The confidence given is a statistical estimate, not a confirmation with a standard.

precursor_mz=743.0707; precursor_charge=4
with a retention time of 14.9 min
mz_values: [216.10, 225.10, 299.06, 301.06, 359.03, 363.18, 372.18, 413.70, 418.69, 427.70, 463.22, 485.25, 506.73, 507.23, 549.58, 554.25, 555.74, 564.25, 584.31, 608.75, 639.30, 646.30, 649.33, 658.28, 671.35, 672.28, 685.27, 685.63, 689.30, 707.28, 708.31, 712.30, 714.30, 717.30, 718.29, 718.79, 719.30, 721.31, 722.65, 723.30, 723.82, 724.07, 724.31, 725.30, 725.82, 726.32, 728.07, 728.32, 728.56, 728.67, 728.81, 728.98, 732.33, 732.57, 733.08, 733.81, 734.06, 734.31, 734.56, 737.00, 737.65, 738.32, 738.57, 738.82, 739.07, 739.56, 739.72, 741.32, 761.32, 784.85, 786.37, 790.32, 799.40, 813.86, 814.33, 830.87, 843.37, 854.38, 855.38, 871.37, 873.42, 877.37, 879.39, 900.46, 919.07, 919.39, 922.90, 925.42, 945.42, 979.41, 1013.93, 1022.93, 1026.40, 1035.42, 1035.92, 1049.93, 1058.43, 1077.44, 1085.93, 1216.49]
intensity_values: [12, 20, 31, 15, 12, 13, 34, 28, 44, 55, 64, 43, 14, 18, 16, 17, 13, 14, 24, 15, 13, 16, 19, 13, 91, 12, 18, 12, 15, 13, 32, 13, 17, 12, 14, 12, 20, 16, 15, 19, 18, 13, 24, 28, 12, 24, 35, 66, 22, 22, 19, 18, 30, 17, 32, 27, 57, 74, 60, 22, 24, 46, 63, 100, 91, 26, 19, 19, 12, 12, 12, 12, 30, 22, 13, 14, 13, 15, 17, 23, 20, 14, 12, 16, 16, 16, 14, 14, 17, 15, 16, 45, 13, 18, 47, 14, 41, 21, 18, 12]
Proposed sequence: GHRGSSGSQASDSEGHSENSDTQSVSGHGK
Assignment confidence: 0.90
Chemical formula: C113H177N43O52
Monoisotopic mass: 2968.2528 Da
Mass error: +0.3 ppm
Intensity explained: 41%
Organism: Homo sapiens
Fragment matches: 418.69 b9-H2O++ | 427.70 b9++ | 463.22 b10++ | 485.25 y5 | 506.73 b11++ | 507.23 b11++ M+1 | 555.74 b12-NH3++ | 564.25 b12++ | 584.31 y6 | 639.30 b7 | 671.35 y7 | 672.28 b14++ | 708.31 b8-H2O | 726.32 b8 | 738.57 precursor-H2O++++ | 738.82 precursor-NH3++++ | 739.07 precursor-NH3++++ M+1 | 799.40 y8 | 813.86 y16++ | 854.38 b9 | 877.37 b18++ | 900.46 y9 | 925.42 b10 | 979.41 y19++ | 1013.93 y20-H2O++ | 1022.93 y20++ | 1026.40 b21-H2O++ | 1035.42 b21++ | 1049.93 y21-NH3++ | 1058.43 y21++ | 1077.44 b22-NH3++ | 1085.93 b22++

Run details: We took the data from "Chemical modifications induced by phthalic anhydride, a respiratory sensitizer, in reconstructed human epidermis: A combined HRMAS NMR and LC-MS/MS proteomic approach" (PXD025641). Derived from Homo sapiens. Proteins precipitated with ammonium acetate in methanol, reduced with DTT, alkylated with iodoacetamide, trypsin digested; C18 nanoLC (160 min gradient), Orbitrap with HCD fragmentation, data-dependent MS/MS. Sample details: material: reconstructed human epidermis. The enzyme used for digestion was trypsin. MS instrument: Q Exactive HF.